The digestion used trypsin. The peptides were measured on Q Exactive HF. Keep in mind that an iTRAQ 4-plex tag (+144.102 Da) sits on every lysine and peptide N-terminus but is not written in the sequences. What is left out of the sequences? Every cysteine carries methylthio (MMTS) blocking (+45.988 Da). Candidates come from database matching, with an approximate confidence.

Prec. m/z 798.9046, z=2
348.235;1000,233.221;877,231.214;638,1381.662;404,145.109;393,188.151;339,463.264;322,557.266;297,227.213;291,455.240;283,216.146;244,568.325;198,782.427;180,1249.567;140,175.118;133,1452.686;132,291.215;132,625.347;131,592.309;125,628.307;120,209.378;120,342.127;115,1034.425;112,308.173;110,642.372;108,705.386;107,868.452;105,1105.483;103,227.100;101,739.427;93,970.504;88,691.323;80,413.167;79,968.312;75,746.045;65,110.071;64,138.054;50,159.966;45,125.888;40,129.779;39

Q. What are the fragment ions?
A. y2+ 348.235, y11+ 1381.662, cleaved tag 145.109, a1+ 188.151, y3+ 463.264, b4+ 557.266, b1+ 216.146, b10+ 1249.567, y1+ 291.215, y4+ 592.309, b5+ 628.307, PED internal 342.127, y5+ 705.386, y6+ 868.452, PE internal 227.100, y11++ 691.323, PEDA internal 413.167

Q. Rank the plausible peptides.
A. APEDATYLEDGK 0.99

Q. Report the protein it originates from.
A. Protein disulfide-isomerase (PDI, P52589, Triticum aestivum), residues 158 to 169; number of other genes with the same peptide: 14.

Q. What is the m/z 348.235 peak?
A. The peak at m/z 348.235 belongs to y2+, i.e. the last 2 residues (GK), charge 1+.

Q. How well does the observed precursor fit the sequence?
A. Calculated m/z 798.9034 implies an error of +1.5 ppm.